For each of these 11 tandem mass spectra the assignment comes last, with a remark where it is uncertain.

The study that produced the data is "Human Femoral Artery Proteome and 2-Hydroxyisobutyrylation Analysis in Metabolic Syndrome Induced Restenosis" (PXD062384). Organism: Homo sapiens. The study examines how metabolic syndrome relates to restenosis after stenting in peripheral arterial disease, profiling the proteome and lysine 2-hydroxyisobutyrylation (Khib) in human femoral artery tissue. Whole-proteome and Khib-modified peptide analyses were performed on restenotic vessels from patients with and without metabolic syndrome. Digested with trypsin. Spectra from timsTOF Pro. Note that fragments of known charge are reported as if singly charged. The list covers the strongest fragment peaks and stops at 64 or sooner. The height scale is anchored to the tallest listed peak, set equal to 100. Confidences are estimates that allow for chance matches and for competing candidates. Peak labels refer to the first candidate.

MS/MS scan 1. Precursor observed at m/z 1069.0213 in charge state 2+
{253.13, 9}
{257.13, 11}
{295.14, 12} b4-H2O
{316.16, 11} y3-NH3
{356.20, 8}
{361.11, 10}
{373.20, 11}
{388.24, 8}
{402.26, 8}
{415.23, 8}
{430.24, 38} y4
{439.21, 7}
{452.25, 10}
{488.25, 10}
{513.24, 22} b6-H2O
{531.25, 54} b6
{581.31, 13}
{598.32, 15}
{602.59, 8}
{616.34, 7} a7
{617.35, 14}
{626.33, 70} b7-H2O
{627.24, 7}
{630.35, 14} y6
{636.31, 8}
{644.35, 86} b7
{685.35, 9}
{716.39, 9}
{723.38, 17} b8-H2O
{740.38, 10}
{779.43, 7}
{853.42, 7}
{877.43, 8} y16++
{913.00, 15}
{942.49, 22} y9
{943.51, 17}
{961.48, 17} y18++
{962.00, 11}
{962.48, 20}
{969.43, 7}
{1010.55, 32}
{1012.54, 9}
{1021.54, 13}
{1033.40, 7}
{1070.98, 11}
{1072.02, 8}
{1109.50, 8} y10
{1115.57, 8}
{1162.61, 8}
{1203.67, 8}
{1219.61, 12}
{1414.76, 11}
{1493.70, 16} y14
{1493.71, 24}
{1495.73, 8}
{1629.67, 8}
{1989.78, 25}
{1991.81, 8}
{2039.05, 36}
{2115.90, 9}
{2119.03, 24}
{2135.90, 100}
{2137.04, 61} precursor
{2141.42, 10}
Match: GGTPAFLPSSLS[Phospho]PQSSLPASR (85%) or other (15%)
Order not shown by the fragments: G1-T3, P4-A5, P8-L11, P13-S15, S16-L17, P18-R21

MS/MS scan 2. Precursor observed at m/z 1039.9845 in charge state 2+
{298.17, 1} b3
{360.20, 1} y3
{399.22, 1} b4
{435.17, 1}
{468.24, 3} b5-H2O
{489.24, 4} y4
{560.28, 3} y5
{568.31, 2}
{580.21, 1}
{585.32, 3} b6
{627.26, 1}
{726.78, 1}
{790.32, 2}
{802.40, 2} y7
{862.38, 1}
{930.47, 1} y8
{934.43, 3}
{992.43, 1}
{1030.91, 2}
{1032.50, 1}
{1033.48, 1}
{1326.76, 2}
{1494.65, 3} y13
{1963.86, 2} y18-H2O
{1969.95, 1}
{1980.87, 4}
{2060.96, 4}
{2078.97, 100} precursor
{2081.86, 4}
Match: PTVTSVC[Carbamidomethyl]SETSQELAEGQR (90%)
Order not shown by the fragments: P1-V3, S5-V6, C7-S11, E13-L14, G17-R19

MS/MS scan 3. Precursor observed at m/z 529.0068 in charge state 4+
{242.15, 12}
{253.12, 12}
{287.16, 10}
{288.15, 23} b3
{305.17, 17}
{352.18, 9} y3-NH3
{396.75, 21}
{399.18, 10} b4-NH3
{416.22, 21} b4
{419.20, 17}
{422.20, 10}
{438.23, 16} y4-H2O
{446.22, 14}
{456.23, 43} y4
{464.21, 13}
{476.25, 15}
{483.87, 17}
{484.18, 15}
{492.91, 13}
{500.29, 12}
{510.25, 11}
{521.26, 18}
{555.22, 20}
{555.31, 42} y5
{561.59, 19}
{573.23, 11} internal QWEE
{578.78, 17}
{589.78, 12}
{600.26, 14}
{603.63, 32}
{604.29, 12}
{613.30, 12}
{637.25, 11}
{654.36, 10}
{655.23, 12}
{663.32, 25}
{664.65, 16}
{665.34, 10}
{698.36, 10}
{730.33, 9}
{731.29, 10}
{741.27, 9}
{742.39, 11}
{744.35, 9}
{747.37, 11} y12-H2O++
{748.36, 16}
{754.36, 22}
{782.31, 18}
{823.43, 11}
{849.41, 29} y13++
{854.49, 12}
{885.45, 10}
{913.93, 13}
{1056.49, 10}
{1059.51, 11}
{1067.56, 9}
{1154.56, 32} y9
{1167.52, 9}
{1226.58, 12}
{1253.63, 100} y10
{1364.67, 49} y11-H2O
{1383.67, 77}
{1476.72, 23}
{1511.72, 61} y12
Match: STVQWEEVC[Carbamidomethyl]RPWVSGHR (90%)
Order not shown by the fragments: S1-V3, C9-W12, S14-R17

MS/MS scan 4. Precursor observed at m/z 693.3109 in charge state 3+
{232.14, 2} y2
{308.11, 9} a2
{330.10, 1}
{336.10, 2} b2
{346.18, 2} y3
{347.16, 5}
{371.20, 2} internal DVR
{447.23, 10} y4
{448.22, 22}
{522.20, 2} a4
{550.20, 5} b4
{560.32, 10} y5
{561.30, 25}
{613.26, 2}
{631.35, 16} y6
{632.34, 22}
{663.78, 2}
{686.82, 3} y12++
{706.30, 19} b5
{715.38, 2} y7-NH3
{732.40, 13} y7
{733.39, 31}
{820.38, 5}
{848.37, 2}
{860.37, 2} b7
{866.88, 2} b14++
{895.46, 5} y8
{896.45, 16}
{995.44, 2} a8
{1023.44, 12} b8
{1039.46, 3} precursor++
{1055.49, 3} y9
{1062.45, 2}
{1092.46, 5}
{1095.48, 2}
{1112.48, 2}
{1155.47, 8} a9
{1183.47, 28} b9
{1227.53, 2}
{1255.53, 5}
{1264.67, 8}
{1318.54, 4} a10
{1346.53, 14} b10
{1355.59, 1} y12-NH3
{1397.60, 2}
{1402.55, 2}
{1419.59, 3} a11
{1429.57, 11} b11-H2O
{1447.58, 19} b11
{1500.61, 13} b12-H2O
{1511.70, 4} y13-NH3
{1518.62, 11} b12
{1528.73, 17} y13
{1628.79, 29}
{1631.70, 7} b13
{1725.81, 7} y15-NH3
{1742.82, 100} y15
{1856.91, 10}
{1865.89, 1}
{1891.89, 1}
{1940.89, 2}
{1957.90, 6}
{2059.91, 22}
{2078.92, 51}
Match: C[Cysteinyl]IDVRPGYC[Carbamidomethyl]YTALTNGR (85%) or other (15%)
Order not shown by the fragments: C1-I2, D3-V4, P6-G7, G16-R17

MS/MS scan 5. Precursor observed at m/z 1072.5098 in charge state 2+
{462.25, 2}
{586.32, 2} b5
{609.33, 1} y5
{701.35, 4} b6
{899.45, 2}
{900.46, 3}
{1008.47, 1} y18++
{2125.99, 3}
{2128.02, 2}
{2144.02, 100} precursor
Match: KQTIDN[Deamidated]SQGAYQEAFDISK (85%) or other (15%)
Order not shown by the fragments: Q2-D5, S7-A14, F15-K19

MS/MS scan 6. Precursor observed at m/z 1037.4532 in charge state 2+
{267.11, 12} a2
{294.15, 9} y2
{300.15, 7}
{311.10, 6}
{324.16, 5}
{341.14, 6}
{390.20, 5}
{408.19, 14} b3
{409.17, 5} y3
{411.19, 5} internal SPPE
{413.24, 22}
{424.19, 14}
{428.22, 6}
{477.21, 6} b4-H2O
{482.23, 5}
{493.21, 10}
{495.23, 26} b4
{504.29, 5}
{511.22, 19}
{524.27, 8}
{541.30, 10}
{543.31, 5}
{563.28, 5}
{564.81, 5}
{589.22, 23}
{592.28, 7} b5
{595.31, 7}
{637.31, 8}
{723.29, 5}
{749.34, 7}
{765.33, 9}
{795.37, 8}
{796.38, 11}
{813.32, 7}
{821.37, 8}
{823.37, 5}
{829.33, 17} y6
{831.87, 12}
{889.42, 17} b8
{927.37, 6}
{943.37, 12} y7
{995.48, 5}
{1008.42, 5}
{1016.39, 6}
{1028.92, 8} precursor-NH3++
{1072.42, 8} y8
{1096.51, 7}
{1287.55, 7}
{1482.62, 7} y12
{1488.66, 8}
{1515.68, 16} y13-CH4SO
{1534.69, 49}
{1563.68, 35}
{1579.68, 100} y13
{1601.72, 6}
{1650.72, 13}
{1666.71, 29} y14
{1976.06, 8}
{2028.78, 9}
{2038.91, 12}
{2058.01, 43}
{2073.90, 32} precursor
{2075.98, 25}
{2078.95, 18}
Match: MYISPPEALENPC[Carbamidomethyl]YDM[Oxidation]K (99%)
Order not shown by the fragments: M1-I3, P6-A8, P12-Y14, M16-K17

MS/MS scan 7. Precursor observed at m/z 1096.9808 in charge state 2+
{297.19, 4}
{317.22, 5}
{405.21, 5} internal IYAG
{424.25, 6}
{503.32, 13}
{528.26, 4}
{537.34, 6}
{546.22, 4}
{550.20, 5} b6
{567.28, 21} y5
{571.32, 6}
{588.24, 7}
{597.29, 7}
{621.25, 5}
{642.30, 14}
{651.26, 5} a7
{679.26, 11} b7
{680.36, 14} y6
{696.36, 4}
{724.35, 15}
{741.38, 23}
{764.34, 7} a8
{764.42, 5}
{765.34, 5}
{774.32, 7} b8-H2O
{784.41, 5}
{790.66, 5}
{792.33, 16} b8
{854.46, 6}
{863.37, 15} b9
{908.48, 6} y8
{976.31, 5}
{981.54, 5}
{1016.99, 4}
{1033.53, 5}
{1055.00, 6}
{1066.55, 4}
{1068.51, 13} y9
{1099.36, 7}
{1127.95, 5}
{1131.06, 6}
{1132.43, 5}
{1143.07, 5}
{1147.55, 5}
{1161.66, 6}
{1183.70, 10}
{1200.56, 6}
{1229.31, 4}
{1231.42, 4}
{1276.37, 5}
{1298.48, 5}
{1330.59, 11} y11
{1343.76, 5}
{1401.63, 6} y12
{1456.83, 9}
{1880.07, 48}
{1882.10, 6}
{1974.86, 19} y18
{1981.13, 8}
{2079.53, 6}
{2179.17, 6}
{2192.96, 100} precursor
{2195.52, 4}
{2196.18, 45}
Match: AFGGGC[Carbamidomethyl]ELAMMC[Carbamidomethyl]DIIYAGEK (90%)
Order not shown by the fragments: A1-F2, G3-C6, D13-I14, Y16-K20

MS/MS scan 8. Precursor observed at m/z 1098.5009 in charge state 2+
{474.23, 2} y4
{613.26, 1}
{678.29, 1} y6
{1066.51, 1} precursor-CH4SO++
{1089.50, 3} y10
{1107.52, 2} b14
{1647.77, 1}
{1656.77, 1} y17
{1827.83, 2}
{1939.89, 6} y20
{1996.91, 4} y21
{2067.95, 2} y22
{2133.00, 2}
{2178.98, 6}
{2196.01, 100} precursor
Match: GAAGP[Oxidation]P[Oxidation]GPP[Oxidation]GAAGTP[Oxidation]GLQGM[Oxidation]P[Oxidation]GER (35%) or other (65%)

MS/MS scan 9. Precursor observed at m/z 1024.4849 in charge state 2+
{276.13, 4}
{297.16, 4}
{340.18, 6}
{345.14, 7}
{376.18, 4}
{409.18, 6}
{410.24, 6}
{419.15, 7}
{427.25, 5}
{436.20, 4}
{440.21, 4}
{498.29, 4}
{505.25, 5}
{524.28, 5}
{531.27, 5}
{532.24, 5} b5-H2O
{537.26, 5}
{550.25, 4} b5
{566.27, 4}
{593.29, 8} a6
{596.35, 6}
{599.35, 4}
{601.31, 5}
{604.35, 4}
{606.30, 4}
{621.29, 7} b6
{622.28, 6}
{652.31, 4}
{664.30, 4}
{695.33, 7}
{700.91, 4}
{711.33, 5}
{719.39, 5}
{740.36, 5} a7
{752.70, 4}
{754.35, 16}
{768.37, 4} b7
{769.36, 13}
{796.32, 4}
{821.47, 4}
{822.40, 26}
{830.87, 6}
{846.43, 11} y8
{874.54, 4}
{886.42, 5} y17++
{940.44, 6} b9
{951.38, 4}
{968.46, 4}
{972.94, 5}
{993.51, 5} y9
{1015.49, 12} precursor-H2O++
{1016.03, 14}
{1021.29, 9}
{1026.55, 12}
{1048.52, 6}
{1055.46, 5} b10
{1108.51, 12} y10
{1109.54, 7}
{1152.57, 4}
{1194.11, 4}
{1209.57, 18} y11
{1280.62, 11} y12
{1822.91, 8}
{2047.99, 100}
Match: LYGSEAFATDFQDSAAAKK[Formyl] (15%) or LYGSEAFATDFQDS[Formyl]AAAKK (10%) or LYGSEAFATDFQDSAAAK[Formyl]K (10%) or other (65%)

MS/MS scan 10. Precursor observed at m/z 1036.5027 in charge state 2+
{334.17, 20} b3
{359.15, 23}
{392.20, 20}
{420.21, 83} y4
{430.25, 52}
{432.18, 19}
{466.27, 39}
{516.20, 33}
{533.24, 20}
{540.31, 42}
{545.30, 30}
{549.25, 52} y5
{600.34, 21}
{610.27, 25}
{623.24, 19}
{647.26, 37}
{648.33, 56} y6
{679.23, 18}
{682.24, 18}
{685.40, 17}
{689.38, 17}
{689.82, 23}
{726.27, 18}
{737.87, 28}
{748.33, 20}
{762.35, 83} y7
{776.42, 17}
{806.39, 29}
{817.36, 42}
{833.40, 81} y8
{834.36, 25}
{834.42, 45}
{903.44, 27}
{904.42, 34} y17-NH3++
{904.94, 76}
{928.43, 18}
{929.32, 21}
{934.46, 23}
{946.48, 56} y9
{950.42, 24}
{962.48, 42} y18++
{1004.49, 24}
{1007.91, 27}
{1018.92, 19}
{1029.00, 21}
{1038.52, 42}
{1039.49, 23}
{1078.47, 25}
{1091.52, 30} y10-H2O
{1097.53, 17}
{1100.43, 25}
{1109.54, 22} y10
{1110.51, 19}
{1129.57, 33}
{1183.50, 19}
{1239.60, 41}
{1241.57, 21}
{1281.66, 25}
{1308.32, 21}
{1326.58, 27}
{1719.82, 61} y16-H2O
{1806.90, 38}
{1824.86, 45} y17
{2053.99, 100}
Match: FVSQTN[Deamidated]GNLYIANVEASDK at M+1 (75%) or FVSQ[Deamidated]TNGNLYIANVEASDK at M+1 (10%) or other (15%)

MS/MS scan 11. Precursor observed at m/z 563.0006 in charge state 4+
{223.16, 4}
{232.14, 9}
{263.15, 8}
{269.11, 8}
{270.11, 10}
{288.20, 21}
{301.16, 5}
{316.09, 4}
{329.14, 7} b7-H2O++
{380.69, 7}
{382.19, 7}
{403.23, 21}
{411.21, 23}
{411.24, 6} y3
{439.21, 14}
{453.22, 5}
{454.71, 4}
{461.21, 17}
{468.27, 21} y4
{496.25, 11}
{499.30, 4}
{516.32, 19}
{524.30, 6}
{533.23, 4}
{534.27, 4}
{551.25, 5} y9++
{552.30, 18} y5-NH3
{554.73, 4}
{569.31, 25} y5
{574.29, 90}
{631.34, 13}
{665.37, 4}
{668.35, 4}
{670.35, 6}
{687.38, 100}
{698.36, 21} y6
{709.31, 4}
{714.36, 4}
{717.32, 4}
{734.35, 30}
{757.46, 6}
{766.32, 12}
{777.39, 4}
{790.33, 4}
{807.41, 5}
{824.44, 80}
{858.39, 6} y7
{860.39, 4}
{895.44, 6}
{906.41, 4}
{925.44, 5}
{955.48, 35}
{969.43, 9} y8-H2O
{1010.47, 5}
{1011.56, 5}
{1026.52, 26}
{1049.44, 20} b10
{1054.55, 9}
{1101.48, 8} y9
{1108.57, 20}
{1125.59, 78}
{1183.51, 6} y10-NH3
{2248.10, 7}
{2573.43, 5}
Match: ASDDGTKC[Carbamidomethyl]VDVNEC[Carbamidomethyl]ETGVHR (90%)
Order not shown by the fragments: A1-D10, N12-E13, V18-R20